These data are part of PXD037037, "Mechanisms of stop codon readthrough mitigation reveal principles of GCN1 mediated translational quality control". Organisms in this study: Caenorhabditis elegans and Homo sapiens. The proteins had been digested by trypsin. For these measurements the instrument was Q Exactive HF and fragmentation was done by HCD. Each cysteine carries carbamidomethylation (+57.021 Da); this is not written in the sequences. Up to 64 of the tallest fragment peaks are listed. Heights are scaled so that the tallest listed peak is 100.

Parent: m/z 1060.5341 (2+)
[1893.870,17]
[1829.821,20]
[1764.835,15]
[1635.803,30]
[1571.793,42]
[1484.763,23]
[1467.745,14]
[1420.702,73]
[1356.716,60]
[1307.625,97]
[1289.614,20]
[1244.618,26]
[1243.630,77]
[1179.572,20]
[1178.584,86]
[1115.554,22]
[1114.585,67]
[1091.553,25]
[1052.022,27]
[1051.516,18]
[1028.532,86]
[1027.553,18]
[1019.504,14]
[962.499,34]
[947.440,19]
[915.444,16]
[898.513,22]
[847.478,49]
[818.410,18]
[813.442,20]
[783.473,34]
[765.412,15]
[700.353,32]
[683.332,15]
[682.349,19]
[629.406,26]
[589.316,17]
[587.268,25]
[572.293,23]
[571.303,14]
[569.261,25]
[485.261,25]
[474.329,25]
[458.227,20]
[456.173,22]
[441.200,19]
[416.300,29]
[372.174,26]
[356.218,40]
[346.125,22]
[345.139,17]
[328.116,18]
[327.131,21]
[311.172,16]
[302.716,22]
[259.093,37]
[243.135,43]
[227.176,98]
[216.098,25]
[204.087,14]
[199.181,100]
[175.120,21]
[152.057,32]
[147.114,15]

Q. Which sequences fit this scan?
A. {"LLEESQLESEDAM(ox)NVLRK": "99%"}

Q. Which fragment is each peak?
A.
147.114,y1
199.181,a2
216.098,int(SQ)
227.176,b2
243.135,int(LE)
259.093,int(EE)
327.131,int(ESQ-H2O)
328.116,int(EES-H2O)
345.139,int(ESQ)
346.125,int(EES)
356.218,b3
372.174,int(LEE)
416.300,y3
458.227,int(ESQL)
485.261,b4
572.293,b5
629.406,y5
682.349,b6-H2O
683.332,b6-NH3
700.353,b6
813.442,b7
818.410,y14++
847.478,y7
898.513,y8-CH4SO
915.444,y16-CH4SO++
947.440,y16++
962.499,y8
1027.553,y9-CH4SO
1028.532,p-CH4SO++
1051.516,p-H2O++
1052.022,p-NH3++
1091.553,y9
1114.585,y10-CH4SO
1178.584,y10
1243.630,y11-CH4SO
1289.614,y11-H2O
1307.625,y11
1356.716,y12-CH4SO
1420.702,y12
1484.763,y13-CH4SO
1571.793,y14-CH4SO
1635.803,y14
1764.835,y15
1893.870,y16

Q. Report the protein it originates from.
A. Paramyosin (unc-15, P10567, Caenorhabditis elegans), residues 104 to 121.